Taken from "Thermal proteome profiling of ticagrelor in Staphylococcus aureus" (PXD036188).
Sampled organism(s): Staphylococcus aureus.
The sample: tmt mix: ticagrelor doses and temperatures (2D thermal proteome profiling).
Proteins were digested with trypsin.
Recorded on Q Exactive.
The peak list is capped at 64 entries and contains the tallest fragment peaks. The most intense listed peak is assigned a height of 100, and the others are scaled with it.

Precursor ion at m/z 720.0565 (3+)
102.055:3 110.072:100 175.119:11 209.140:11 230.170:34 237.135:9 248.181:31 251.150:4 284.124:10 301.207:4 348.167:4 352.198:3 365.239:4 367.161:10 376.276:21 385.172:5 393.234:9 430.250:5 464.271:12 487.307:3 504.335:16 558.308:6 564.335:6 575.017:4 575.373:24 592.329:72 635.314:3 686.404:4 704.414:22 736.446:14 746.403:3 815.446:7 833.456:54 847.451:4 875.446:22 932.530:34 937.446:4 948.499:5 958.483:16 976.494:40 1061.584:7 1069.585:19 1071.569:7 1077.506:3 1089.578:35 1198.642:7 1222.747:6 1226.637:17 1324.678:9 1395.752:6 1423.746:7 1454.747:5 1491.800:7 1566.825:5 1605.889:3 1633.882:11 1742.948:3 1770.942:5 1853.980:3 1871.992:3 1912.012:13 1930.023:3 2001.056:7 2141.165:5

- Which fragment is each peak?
  - y1+ +K(+229.16), 376.276
- y2+ +Q, 504.335
- y3+ +A, 575.373
- y4+ +E, 704.414
- y5+ +E, 833.456
- y6+ +V, 932.530
- y7+ +H, 1069.585
- y12+, 1566.825
- b1+ +(+229.16)-Y, 393.234
- b2+ +A, 464.271
- b3+ +Q, 592.329
- b5+ +PG, 746.403
- b6+ +E, 875.446
- b7+ +T, 976.494
- b8+ +L, 1089.578
- b9+ +H, 1226.637
- b11+ +VE, 1454.747
- y2-NH3+, 487.307
- y4-H2O+, 686.404
- y5-H2O+, 815.446
- b7-H2O+, 958.483
- b8-H2O+, 1071.569
- a1+, 365.239
- a3+, 564.335
- a6+, 847.451
- a7+, 948.499
- a8+, 1061.584
- a9+, 1198.642
- int. HV-CO, 209.140
- int. HV, 237.135
- int. LH, 251.150
- int. PGE, 284.124
- int. TLH, 352.198
- int. PGET, 385.172
- int. PGETLH, 635.314
- E immonium, 102.055
- H immonium, 110.072
- tag ion, 230.170

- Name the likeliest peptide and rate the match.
  (+229.16)-YAQPGETLHVEEAQK(+229.16) (near certain, 99%)

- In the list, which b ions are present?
  b1, b2, b3, b5, b6, b7, b8, b9 and b11.

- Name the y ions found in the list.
  y1, y2, y3, y4, y5, y6, y7 and y12.

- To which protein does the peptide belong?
  Ribokinase (rbsK, A0A641A913), residues 22 to 36; the same sequence is also encoded elsewhere (other genes: 1).

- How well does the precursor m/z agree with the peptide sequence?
  Computed m/z 720.0563, giving +0.2 ppm error.